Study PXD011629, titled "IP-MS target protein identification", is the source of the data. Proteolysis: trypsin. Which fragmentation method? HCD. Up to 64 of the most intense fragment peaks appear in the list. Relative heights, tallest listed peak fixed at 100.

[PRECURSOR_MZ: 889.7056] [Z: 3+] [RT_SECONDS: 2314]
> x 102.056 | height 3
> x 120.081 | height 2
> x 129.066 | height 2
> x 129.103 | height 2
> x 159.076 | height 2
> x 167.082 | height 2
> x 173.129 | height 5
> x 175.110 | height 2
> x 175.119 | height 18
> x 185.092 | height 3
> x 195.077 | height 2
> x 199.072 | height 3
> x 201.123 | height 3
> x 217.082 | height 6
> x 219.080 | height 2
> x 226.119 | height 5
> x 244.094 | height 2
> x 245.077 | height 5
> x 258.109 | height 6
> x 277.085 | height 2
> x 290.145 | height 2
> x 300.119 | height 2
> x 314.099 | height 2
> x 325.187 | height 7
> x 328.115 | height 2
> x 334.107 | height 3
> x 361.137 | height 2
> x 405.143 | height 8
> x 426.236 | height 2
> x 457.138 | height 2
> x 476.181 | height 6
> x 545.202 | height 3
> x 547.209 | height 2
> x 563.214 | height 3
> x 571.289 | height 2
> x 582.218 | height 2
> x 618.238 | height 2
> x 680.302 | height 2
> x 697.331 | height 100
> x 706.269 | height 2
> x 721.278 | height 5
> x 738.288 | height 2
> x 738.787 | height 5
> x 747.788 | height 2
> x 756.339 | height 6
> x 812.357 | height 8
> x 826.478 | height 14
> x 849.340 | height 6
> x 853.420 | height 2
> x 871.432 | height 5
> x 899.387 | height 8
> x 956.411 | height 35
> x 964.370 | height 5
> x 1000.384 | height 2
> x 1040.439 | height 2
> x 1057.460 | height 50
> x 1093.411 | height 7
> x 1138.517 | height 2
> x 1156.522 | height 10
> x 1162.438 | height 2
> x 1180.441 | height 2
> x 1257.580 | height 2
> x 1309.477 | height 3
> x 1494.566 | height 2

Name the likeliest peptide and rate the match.
AGEM[Oxidation]ASSAQDESETTVTGSDPFYDR [very strong]

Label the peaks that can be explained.
175.119: y1+ | 290.145: y2+ | 697.331: y5+ | 812.357: y6+ | 899.387: y7+ | 956.411: y8+ | 1057.460: y9+ | 1156.522: y10+ | 1257.580: y11+ | 129.066: b2+ | 258.109: b3+ | 405.143: b4+ | 476.181: b5+ | 563.214: b6+ | 721.278: b8+ | 849.340: b9+ | 964.370: b10+ | 1093.411: b11+ | 1180.441: b12+ | 1309.477: b13+ | 680.302: y5-NH3+ | 1040.439: y9-NH3+ | 1138.517: y10-H2O+ | 545.202: b6-H2O+ | 1162.438: b12-H2O+ | 1494.566: b15-NH3+ | 159.076: int. AS | 173.129: int. TV-CO | 199.072: int. ES-H2O | 201.123: int. TV | 217.082: int. ES | 219.080: int. M[Oxidation]A | 244.094: int. QD | 245.077: int. DE | 277.085: int. EM[Oxidation] | 300.119: int. SDP | 334.107: int. GEM[Oxidation] | 361.137: int. TGSD | 102.056: imm. E | 120.081: imm. F

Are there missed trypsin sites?
None present.

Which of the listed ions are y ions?
y1, y2, y5, y6, y7, y8, y9, y10 and y11.

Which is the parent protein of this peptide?
Kinesin-like protein KIF1B (KIF1B, O60333, Homo sapiens), residues 859 to 883.